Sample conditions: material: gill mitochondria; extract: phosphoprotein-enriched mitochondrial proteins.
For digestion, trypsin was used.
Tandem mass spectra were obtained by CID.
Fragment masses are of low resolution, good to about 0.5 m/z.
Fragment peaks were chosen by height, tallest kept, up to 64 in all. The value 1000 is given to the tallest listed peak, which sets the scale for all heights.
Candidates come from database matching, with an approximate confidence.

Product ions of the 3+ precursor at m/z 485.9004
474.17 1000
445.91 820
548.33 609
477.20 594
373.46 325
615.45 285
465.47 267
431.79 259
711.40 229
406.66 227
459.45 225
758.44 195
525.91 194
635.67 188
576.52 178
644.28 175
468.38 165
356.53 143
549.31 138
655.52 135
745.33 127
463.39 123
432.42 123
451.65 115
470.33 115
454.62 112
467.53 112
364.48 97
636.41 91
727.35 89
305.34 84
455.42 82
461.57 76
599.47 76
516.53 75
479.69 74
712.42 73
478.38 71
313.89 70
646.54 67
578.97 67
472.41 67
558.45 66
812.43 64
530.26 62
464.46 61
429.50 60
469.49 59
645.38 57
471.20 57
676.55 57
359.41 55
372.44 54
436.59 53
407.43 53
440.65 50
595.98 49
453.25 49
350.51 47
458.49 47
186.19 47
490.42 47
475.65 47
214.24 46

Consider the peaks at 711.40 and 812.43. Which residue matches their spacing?
Difference 101.03, in line with threonine (T) (residue mass 101.05).

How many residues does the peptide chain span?
14 residues.

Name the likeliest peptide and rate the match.
1. HGQGTYTYAATGTK, probability 0.99

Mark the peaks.
445.91  b8-H2O²⁺
548.33  y6
477.20  y5
373.46  b7²⁺
711.40  y7
406.66  y8²⁺
525.91  b10²⁺
576.52  b11²⁺
644.28  b6
356.53  y7²⁺
549.31  y6+i
655.52  b13²⁺
745.33  b7
454.62  b8²⁺
727.35  b7-H2O
305.34  y3
712.42  y7+i
478.38  y5+i
812.43  y8
645.38  b6+i
453.25  a5
490.42  b9²⁺

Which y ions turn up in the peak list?
y3, y5, y6, y7 and y8.

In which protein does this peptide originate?
Radial spoke head 1 homolog (A0A8W8L4C8), residues 123 to 136 (not unique: other genes encoding it, 3).

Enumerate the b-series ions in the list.
b6, b7, b8, b9, b10, b11 and b13.